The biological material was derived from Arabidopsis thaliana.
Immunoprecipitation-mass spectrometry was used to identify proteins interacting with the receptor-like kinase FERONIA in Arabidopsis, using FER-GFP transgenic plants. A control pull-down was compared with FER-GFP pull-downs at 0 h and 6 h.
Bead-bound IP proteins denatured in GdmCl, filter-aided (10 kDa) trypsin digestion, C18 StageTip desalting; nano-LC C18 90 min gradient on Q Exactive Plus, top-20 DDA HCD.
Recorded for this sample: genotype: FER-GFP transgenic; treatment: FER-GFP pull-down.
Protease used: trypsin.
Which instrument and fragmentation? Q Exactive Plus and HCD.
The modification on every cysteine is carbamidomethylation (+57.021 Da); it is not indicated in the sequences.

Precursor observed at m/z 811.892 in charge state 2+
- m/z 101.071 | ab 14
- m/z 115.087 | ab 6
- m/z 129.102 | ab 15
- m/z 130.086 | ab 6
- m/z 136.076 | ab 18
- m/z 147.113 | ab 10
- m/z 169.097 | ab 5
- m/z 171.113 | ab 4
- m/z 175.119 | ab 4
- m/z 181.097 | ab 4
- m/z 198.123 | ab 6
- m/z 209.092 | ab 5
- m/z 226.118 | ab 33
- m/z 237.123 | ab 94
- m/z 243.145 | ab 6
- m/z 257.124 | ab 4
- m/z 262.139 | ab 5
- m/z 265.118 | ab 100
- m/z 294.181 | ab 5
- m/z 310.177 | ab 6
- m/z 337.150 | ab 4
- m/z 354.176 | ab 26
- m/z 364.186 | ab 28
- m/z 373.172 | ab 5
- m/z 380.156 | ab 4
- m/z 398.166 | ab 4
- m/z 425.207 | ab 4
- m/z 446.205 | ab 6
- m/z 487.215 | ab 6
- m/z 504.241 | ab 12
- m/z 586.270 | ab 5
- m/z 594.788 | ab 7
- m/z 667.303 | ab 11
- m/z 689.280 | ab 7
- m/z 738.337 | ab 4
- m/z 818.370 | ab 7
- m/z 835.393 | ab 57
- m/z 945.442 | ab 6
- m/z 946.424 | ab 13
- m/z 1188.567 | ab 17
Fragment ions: 147.113 [y1+] | 262.139 [y2+] | 504.241 [y4+] | 667.303 [y5+] | 738.337 [y6+] | 835.393 [y7+] | 1188.567 [y10+] | 594.788 [y10++] | 265.118 [b2+] | 364.186 [b3+] | 129.102 [y1-H2O+] | 130.086 [y1-NH3+] | 373.172 [y3-NH3+] | 487.215 [y4-NH3+] | 818.370 [y7-NH3+] | 945.442 [y8-H2O+] | 946.424 [y8-NH3+] | 586.270 [y10-NH3++] | 237.123 [a2+] | 169.097 [internal AP] | 171.113 [internal VA] | 198.123 [internal PQ-CO] | 226.118 [internal PQ] | 257.124 [internal QQ] | 354.176 [internal PQQ] | 446.205 [internal PAYN] | 101.071 [Q immonium] | 136.076 [Y immonium]
Best candidate: TYVAPQQPAYNQDK
Confidence: 0.99
Formula: C72H107N19O24
Calculated monoisotopic mass: 1621.7736 Da
Share of listed intensity explained: 90%
Neutral mass: 1621.769 Da